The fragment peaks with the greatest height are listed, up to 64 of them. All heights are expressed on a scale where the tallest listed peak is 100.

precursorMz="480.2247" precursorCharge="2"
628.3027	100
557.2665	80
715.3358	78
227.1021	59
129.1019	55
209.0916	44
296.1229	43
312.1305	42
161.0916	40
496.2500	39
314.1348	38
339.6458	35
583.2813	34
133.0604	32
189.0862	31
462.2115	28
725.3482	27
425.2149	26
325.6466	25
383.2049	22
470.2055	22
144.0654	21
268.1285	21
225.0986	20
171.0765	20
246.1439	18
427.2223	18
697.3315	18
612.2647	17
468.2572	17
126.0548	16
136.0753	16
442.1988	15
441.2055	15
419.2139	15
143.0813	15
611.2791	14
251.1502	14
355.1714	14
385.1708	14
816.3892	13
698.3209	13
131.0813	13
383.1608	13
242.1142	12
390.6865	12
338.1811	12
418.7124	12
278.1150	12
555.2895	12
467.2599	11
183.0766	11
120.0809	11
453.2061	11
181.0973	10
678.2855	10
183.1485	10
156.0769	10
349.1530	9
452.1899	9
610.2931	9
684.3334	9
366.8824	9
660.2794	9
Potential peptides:
  [Acetyl]-TTSASSHLN, very strong
PTMs: acetylation on the N-terminus | Theoretical neutral mass: 958.4356 Da | Precursor error: -0.8 ppm | Matched intensity: 41% | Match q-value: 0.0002 | Precursor neutral mass: 958.435 Da | Order not fixed by the main ion series: none
Labelled peaks: y1 (133.0604) | b1 (144.0654) | b2-H2O (227.1021) | y2 (246.1439) | internal SSH (312.1305) | b3-H2O (314.1348) | internal SHL (338.1811) | y3 (383.2049) | b4-H2O (385.1708) | internal SSHL (425.2149) | y4-NH3 (453.2061) | y5 (557.2665) | y6-H2O (610.2931) | y6-NH3 (611.2791) | y6 (628.3027) | y7-H2O (697.3315) | y7 (715.3358) | y8 (816.3892)

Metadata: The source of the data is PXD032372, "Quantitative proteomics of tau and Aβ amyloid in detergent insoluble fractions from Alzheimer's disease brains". This one is from Homo sapiens. Conditions of this sample: material: frontal cortex; clinical group: Alzheimer's disease. Proteins were digested with Lys-N. Instrument: Orbitrap Eclipse (fragmentation by HCD).